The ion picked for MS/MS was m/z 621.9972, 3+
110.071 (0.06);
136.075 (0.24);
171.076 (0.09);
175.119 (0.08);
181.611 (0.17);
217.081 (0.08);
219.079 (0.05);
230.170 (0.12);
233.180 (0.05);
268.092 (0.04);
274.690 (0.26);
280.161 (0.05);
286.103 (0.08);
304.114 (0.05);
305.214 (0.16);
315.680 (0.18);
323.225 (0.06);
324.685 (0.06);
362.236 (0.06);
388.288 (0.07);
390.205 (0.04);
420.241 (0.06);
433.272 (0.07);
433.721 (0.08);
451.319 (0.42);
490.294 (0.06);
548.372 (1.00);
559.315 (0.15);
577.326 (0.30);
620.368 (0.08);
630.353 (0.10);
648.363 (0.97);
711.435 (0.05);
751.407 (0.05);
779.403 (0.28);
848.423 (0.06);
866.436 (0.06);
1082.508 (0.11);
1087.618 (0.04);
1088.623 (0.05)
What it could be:
1. [+304.2071]-GAGSAMSTDAYPK[+304.2071] | secure
PTMs: a TMTpro tag on the N-terminus and a TMTpro tag on K13; Elemental formula: C68[13C]14H132N16[15N]4O26S; Monoisotopic mass: 1862.9693 Da; Precursor mass error: +0.2 ppm; Bond coverage: 11 of 12; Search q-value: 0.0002; Protein: Synaptosomal-associated protein 29 (SNAP29, O95721); Residues: 179-191; Order not shown by the fragments: T8-D9
Annotated peaks:
548.372	y2
648.363	b5
451.319	y1
577.326	b4
779.403	b6
274.690	y2++
136.075	imm Y
305.214	tag ion
559.315	b4-H2O
1082.508	b9
630.353	b5-H2O
620.368	a5
286.103	int(STD-H2O)
217.081	int(TD)
433.272	b2
362.236	b1
490.294	b3
848.423	b7-H2O
866.436	b7
219.079	int(MS)
711.435	y3
751.407	a6
304.114	int(STD)

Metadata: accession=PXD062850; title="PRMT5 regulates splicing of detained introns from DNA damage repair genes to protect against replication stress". The sample is from Homo sapiens. Recorded for this sample: material: Merkel cell carcinoma cells. Proteolysis: trypsin. Spectra were acquired by HCD fragmentation; the instrument was Orbitrap Eclipse.